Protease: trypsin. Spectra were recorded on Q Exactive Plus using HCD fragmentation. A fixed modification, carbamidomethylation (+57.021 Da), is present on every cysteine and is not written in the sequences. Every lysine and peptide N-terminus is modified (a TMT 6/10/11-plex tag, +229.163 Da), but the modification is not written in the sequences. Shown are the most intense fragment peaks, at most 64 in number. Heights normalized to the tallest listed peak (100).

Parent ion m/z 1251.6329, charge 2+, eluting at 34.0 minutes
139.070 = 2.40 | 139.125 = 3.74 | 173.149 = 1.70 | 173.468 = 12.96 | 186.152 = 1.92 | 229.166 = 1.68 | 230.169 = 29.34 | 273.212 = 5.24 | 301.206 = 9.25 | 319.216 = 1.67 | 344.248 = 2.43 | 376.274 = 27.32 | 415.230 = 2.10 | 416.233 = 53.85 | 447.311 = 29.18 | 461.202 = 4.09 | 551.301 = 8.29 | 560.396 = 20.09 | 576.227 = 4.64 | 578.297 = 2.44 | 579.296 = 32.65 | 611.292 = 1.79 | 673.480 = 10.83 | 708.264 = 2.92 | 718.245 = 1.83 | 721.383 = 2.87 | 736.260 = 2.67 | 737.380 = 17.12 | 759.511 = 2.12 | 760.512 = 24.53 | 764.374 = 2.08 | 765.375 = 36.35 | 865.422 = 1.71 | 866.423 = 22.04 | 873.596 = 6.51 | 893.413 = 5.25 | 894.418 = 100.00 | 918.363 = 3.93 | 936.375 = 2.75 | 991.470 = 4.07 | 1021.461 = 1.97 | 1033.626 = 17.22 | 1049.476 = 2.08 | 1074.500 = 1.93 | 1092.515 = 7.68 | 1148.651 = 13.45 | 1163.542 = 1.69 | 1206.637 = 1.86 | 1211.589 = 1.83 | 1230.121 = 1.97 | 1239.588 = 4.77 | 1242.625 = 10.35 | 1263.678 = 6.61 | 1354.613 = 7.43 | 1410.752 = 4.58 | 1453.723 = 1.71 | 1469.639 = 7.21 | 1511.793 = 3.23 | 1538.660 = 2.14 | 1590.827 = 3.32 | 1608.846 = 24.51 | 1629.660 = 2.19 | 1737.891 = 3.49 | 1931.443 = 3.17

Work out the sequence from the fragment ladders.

Taking the precursor at m/z 1251.6329 with its charge of 2+, we get a neutral mass of 2501.251 Da.

Here is the y series, read from the C-terminus and starting from water plus a proton (19.018):
y1 376.274: +357.256 = K(+229.16)
y2 447.311: +71.037 = A
y3 560.396: +113.085 = L/I
y4 673.480: +113.084 = L/I
y5 760.512: +87.032 = S
y6 873.596: +113.084 = L/I
y7 1033.626: +160.030 = C(+57.02)
y8 1148.651: +115.025 = D
y9 1263.678: +115.027 = D
y10 1410.752: +147.074 = F
y11 1511.793: +101.041 = T
y12 1608.846: +97.053 = P
y13 1737.891: +129.045 = E
Spacing between the final y ion and MH+: 764.37 = unidentified residues

The b series goes from the N-terminus, and its starting value is a proton (1.007):
b1 301.206: +300.199 = A with the terminal +229.16
b2 416.233: +115.027 = D
b3 579.296: +163.063 = Y
b4 765.375: +186.079 = W
b5 894.418: +129.043 = E
b6 991.470: +97.052 = P
b7 1092.515: +101.045 = T
b8 1239.588: +147.073 = F
b9 1354.613: +115.025 = D
b10 1469.639: +115.026 = D
b11 1629.660: +160.021 = C(+57.02)

Result: ADYWEPTFDDCISLLAK, 2501.255 Da (calculated). These steps cannot tell L from I.

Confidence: very strong
Annotated peaks:
y1 376.274
y2 447.311
y3 560.396
y4 673.480
y5 760.512
y6 873.596
y7 1033.626
y8 1148.651
y9 1263.678
y10 1410.752
y11 1511.793
y12 1608.846
y13 1737.891
b1 301.206
b2 416.233
b3 579.296
b4 765.375
b5 894.418
b6 991.470
b7 1092.515
b8 1239.588
b9 1354.613
b10 1469.639
b11 1629.660
y12-H2O 1590.827
b7-H2O 1074.500
a1 273.212
a3 551.301
a4 737.380
a5 866.423
a8 1211.589
precursor-H2O++ 1242.625
internal-PTFD 461.202
internal-PTFDD 576.227
internal-PTFDDC 736.260
tag ion 230.169